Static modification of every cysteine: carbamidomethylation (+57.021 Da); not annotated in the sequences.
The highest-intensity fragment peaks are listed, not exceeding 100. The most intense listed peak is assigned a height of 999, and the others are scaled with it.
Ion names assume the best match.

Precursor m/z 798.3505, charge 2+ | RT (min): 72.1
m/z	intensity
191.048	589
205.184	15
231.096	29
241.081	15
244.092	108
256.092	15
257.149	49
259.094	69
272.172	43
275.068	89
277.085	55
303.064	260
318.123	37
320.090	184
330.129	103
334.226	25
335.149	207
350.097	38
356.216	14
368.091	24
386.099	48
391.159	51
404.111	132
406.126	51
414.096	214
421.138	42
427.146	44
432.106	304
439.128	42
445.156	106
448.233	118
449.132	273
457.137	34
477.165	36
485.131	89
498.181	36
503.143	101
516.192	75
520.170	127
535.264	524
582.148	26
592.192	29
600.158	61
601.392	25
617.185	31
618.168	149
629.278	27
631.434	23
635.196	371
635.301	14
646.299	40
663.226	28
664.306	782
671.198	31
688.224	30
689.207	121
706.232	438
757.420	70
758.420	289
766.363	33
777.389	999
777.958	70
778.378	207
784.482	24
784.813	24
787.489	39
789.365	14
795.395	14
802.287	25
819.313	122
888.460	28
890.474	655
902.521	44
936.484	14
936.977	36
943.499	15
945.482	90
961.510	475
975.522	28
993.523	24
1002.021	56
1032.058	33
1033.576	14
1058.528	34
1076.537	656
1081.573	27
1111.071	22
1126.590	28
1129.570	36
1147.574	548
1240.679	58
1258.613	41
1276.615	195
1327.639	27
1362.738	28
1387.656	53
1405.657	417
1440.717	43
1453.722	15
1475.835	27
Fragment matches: 191.048 -> b1, 231.096 -> internal EE-CO, 241.081 -> internal EE-H2O, 256.092 -> b2-CH4SO, 259.094 -> internal EE, 318.123 -> y2-NH3, 320.090 -> b2, 330.129 -> internal EEA, 335.149 -> y2, 356.216 -> internal LIE, 421.138 -> a3, 445.156 -> internal EEAD, 448.233 -> y3, 449.132 -> b3, 520.170 -> b4, 535.264 -> y4, 617.185 -> b5-H2O, 635.196 -> b5, 646.299 -> y5-H2O, 664.306 -> y5, 688.224 -> b6-H2O, 706.232 -> b6, 777.389 -> y6, 819.313 -> b7, 890.474 -> y7, 943.499 -> y8-H2O, 961.510 -> y8, 1058.528 -> y9-H2O, 1076.537 -> y9, 1129.570 -> y10-H2O, 1147.574 -> y10, 1258.613 -> y11-H2O, 1276.615 -> y11, 1387.656 -> y12-H2O, 1405.657 -> y12
Match: (carb)-M(ox)EEADALIESLCR
Estimated probability: 99%
Could also be: n/a
Modifications: carbamylation on the N-terminus and oxidation on M1
Chemical formula: C63H106N18O26S2
Mass error: -6.4 ppm
Bonds covered: 11 of 12
Neutral mass: 1594.686 Da

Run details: The sample comes from Homo sapiens. The sample: strain: BT-474; material: cultured breast cancer cells; extract: full proteome, hydrophilic strong anion exchange fractionation; fraction: 19. Peptides were generated by digestion with trypsin. These are HCD spectra.